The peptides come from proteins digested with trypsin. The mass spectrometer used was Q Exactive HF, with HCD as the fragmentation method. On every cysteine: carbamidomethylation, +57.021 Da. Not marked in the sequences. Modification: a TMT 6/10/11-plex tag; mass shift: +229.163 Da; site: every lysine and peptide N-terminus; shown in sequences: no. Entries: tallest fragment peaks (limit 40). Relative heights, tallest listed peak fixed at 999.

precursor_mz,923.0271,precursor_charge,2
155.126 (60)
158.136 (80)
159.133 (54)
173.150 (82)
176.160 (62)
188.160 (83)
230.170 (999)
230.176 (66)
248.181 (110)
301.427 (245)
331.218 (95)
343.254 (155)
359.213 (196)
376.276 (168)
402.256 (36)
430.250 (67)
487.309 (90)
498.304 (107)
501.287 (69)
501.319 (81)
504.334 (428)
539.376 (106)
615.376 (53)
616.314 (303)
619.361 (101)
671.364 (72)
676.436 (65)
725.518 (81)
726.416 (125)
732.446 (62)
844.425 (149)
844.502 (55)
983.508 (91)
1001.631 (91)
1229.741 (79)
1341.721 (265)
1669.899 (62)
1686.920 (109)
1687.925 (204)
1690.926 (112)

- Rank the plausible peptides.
  1) EAADLDRLIDQK (firm, 99%)

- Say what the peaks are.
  {"whole tag": 230.170, "y2": 504.334, "b4": 616.314, "b10": 1341.721, "b1": 359.213, "y1": 376.276, "b6": 844.425, "internal LDRL": 498.304, "y3": 619.361, "a1": 331.218, "y6": 1001.631, "b7-NH3": 983.508, "y2-NH3": 487.309, "y6(2+)": 501.319, "y8": 1229.741, "b10(2+)": 671.364, "b3": 501.287, "b2": 430.250, "y4": 732.446, "y8(2+)": 615.376, "a2": 402.256}

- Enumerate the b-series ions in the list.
  b1, b2, b3, b4, b6 and b10.

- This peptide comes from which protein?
  Laminin subunit gamma-1 (Lamc1, P02468), residues 1290 to 1301.

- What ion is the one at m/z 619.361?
  The peak at m/z 619.361 is the ion y3, which here means the last 3 residues (DQK), charge 1+.

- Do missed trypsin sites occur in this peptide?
  1, namely after R7.